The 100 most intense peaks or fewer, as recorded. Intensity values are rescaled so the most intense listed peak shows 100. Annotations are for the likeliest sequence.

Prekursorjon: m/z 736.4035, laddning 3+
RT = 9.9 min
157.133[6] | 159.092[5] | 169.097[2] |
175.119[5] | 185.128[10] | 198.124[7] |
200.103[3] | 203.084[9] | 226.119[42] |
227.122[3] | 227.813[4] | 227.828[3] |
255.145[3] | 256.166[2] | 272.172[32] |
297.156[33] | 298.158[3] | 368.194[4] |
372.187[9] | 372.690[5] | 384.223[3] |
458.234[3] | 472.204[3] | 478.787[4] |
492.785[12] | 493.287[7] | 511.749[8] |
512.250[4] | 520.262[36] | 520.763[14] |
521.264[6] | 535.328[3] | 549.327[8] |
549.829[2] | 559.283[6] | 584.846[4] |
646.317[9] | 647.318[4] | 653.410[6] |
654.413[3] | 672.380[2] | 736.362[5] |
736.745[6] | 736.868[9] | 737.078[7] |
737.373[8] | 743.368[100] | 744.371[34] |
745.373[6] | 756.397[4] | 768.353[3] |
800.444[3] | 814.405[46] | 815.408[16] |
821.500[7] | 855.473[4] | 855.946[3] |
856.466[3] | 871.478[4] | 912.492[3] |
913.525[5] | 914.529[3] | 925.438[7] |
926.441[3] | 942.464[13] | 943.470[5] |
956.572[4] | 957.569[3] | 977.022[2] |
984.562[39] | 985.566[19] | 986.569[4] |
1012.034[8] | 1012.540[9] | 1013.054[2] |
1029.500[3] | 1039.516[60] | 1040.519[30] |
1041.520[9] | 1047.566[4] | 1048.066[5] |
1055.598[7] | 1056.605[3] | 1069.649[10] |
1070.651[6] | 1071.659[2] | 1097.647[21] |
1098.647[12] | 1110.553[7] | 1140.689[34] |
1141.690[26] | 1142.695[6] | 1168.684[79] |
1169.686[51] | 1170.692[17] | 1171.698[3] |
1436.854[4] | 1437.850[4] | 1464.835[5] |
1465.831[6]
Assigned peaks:
a(2): 157.133
int(PA): 169.097
y(1): 175.119
b(2): 185.128
int(PQ-CO): 198.124
int(AQ): 200.103
int(PQ): 226.119
int(PQ) M+1: 227.122
y(2)-NH3: 255.145
b(3): 256.166
y(2): 272.172
int(APQ): 297.156
int(APQ) M+1: 298.158
int(APQA): 368.194
y(7)++: 372.187
y(7)++ M+1: 372.690
b(4): 384.223
y(4): 458.234
int(PSTGE): 472.204
b(9)++: 492.785
b(9)++ M+1: 493.287
y(10)-NH3++: 511.749
y(10)-NH3++ M+1: 512.250
y(10)++: 520.262
y(10)++ M+1: 520.763
y(10)++ M+2: 521.264
b(10)++: 549.327
b(10)++ M+1: 549.829
y(5): 559.283
b(11)++: 584.846
y(6): 646.317
y(6) M+1: 647.318
b(6): 653.410
b(6) M+1: 654.413
y(7): 743.368
y(7) M+1: 744.371
y(7) M+2: 745.373
y(8): 814.405
y(8) M+1: 815.408
b(8): 821.500
y(16)++: 855.946
y(17)++: 912.492
y(9)-NH3: 925.438
y(9)-NH3 M+1: 926.441
y(9): 942.464
y(9) M+1: 943.470
a(9): 956.572
a(9) M+1: 957.569
b(9): 984.562
b(9) M+1: 985.566
b(9) M+2: 986.569
y(19)++: 1012.034
y(19)++ M+1: 1012.540
y(10): 1039.516
y(10) M+1: 1040.519
y(10) M+2: 1041.520
y(20)++: 1047.566
y(20)++ M+1: 1048.066
a(10): 1069.649
a(10) M+1: 1070.651
a(10) M+2: 1071.659
b(10): 1097.647
b(10) M+1: 1098.647
y(11): 1110.553
a(11): 1140.689
a(11) M+1: 1141.690
a(11) M+2: 1142.695
b(11): 1168.684
b(11) M+1: 1169.686
b(11) M+2: 1170.692
b(11) M+3: 1171.698
b(14): 1464.835
b(14) M+1: 1465.831
Peptide call: IAAQIRPAYLAPQAPSTGEPR (confidence 99%)
Calculated mass: 2206.1859 Da
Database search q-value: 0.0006
Neutral mass: 2206.189 Da
Order not fixed by the main ion series: P7-A8, G18-E19

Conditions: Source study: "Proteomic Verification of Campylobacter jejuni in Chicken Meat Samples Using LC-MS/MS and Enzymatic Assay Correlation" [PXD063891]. Bacterial colonies isolated from retail chicken meat, screened with a chromogenic hippuricase assay for Campylobacter jejuni, were analysed by shotgun proteomics to verify species identity. Isolates with both positive and negative enzymatic results were included. The sample: material: bacterial colonies isolated from retail chicken meat; medium: selective agar, microaerobic, 37 °C; extract: whole-cell lysate, in-gel trypsin digest. Cleaved with trypsin. Instrument of acquisition: Orbitrap Exploris 240.